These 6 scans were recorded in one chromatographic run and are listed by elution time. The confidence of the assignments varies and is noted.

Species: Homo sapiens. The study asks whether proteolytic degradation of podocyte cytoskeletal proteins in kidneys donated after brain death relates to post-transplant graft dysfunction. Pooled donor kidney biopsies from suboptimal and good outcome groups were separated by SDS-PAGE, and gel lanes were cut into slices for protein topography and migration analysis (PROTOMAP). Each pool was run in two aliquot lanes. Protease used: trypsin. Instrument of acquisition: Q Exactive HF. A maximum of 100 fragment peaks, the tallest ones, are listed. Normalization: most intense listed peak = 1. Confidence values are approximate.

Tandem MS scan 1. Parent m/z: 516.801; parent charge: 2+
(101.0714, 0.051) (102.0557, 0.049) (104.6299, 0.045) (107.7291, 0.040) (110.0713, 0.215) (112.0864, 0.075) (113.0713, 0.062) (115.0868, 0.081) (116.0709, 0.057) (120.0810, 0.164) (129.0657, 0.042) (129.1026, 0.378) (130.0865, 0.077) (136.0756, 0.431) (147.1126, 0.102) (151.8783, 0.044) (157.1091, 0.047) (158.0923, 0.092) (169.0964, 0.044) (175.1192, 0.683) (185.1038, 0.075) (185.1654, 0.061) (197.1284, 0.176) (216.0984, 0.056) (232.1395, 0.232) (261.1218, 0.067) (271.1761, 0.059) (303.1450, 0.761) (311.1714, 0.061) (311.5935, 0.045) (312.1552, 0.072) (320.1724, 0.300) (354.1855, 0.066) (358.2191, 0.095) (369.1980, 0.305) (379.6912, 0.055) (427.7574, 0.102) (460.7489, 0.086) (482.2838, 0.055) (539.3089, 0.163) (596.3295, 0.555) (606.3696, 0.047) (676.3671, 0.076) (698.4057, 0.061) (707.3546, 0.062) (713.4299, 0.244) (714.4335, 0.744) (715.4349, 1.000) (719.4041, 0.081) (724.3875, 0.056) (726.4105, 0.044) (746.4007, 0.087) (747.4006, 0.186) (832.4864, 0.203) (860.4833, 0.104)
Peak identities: -
Call: unknown

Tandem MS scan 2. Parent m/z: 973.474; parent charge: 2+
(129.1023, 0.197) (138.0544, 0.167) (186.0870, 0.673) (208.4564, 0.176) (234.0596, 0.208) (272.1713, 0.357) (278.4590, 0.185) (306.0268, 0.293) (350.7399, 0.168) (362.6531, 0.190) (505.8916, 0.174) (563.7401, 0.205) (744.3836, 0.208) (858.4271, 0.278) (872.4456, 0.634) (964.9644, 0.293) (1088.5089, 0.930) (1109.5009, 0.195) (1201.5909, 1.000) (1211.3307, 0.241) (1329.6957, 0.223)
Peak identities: 186.0870 (b2), 272.1713 (y2), 744.3836 (y6), 858.4271 (b8), 872.4456 (y7), 964.9644 (p-NH3++), 1088.5089 (y9), 1201.5909 (y10), 1329.6957 (y11)
Call: NASNTEKLTDQVMQNPR
Probability correct: 90%
Calculated monoisotopic mass: 1944.9323 Da
Backbone bonds with an ion: 7 of 16
Stretches of unproven order: N1-A2, S3-E6, T9-D10, V12-N15, P16-R17

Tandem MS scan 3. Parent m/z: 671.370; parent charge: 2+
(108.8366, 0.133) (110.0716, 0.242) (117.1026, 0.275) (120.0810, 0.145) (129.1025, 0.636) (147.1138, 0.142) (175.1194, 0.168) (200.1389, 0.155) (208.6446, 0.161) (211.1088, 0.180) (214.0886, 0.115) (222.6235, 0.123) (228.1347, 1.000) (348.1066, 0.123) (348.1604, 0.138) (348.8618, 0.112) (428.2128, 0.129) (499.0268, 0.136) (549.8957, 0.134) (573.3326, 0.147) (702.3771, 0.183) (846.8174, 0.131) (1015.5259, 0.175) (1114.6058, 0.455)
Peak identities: 129.1025 (y1-H2O), 147.1138 (y1), 200.1389 (a2), 211.1088 (b2-NH3), 228.1347 (b2), 428.2128 (int(QVEA)), 573.3326 (y6), 702.3771 (y7), 1015.5259 (y10), 1114.6058 (y11)
Call: VQVEAIEGGALQK
Probability correct: 90%
Calculated monoisotopic mass: 1340.7300 Da
Backbone bonds with an ion: 5 of 12
Stretches of unproven order: V1-Q2, E4-I6, G8-Q12

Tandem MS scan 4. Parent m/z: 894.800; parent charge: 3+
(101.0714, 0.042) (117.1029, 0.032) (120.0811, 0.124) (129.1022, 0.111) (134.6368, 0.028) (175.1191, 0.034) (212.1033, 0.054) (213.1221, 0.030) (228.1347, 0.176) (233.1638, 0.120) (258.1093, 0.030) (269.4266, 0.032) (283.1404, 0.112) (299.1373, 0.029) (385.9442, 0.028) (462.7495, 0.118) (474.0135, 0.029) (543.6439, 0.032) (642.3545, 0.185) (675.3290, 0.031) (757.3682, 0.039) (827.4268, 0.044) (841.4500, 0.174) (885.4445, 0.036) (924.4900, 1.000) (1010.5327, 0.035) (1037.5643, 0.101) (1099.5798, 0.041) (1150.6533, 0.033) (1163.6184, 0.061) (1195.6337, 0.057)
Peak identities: -
Call: not identified

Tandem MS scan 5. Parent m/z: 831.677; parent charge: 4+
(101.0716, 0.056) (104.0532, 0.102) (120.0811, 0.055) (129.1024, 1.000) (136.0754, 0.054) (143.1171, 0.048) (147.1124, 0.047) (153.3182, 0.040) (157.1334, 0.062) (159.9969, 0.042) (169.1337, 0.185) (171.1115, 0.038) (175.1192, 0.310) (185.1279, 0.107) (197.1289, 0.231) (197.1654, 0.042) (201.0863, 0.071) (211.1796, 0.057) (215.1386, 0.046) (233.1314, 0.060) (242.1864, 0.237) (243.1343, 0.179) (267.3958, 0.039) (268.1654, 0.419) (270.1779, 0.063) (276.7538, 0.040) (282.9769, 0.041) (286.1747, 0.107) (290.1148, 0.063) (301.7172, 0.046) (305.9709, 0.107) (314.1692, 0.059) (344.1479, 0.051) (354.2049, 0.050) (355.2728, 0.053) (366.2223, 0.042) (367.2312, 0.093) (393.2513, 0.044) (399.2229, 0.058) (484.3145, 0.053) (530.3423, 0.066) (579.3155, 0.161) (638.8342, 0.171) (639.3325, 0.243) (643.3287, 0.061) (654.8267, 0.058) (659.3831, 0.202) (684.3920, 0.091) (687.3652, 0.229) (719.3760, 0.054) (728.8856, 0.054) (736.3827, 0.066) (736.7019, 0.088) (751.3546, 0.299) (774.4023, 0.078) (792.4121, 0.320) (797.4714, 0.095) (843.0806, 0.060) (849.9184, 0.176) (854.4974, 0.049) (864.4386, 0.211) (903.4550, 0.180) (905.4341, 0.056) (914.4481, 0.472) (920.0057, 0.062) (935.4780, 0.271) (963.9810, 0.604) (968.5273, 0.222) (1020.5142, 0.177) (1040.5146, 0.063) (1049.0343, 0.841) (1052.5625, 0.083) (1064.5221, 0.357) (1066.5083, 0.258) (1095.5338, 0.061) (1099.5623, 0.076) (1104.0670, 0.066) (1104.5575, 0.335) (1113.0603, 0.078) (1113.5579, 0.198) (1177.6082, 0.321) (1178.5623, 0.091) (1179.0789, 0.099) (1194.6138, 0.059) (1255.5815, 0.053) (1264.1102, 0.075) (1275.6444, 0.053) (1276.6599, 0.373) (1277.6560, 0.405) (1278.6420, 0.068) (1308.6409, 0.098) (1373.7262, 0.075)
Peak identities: -
Call: none found

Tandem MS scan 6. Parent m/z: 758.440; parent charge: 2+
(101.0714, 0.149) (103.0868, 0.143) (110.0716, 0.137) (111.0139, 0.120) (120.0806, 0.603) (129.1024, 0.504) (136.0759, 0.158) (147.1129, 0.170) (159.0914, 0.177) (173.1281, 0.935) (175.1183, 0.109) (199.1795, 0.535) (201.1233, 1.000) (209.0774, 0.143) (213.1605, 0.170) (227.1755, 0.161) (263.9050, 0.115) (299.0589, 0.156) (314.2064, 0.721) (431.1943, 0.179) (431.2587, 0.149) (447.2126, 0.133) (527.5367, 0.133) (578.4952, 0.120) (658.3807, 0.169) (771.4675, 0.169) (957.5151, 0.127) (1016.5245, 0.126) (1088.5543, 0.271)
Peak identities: -
Call: no peptide assigned